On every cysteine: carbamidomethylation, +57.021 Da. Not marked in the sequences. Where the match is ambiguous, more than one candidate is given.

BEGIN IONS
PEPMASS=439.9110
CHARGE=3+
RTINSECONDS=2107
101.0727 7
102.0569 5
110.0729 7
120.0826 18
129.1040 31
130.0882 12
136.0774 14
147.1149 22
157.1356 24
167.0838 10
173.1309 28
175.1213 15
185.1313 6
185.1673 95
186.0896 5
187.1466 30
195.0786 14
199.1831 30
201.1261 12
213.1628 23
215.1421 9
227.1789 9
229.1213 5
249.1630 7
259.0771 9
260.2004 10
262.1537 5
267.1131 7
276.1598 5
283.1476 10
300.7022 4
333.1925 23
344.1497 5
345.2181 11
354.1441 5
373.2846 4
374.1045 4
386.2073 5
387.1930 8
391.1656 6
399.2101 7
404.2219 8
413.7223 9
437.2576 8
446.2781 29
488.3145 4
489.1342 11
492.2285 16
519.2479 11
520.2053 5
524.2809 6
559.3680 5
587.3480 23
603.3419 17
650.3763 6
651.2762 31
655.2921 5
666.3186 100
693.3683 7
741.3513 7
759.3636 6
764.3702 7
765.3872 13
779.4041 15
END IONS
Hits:
- KDVEEGTILASR (90%)
Molecular formula: C55H96N16O21
Error: +13.3 ppm
Explained intensity: 10%
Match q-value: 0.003
From protein: Small ribosomal subunit biogenesis GTPase RsgA (rsgA, A0AAW9K713)
Species: Carnobacterium maltaromaticum
Order not shown by the fragments: K1-T7
Ion assignments:
102.0569: immonium E
175.1213: y1
262.1537: y2
333.1925: y3
446.2781: y4
559.3680: y5
741.3513: b7-H2O
759.3636: b7

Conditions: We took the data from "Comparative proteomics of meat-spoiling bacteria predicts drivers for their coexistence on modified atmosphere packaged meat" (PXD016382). Digestion: trypsin. Instrument and fragmentation method: Q Exactive HF-X, HCD.